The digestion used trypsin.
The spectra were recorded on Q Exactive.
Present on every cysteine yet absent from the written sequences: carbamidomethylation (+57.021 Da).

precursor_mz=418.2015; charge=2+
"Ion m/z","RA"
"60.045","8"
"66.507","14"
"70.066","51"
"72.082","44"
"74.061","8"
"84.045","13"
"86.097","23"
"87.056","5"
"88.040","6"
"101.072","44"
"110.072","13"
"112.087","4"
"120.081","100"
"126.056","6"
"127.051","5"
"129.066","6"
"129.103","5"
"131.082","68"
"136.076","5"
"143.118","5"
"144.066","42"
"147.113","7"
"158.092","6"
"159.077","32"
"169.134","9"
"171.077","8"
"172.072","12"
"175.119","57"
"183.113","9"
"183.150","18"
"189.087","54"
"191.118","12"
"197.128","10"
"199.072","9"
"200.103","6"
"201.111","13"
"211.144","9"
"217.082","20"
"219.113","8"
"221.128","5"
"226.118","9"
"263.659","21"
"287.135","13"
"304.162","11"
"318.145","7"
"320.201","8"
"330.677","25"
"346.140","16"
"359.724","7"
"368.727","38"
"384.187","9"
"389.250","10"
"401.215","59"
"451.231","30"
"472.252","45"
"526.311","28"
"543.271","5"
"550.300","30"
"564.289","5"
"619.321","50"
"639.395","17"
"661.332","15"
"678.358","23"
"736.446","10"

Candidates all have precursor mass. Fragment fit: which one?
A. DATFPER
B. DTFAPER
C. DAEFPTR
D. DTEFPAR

B, that is, DTFAPER. The b and y ion matches total 3 for A, 6 for B, 1 for C and 3 for D.

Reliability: high, 99%
Peak labels:
| m/z | ion |
|---|---|
| 175.12 | y1 |
| 304.16 | y2 |
| 401.22 | y3 |
| 472.25 | y4 |
| 619.32 | y5 |
| 217.08 | b2 |
| 158.09 | y1-NH3 |
| 287.14 | y2-NH3 |
| 384.19 | y3-NH3 |
| 199.07 | b2-H2O |
| 346.14 | b3-H2O |
| 88.04 | a1 |
| 189.09 | a2 |
| 70.07 | imm P |
| 74.06 | imm T |
| 84.05 | imm E-H2O |
| 112.09 | imm R-NH3 |
| 120.08 | imm F |
Another precursor seems to contribute: VPLHTLR/2 at m/z 418.26, with b2 197.13, y3 389.25, y4 526.31, y5 639.40, y6 736.45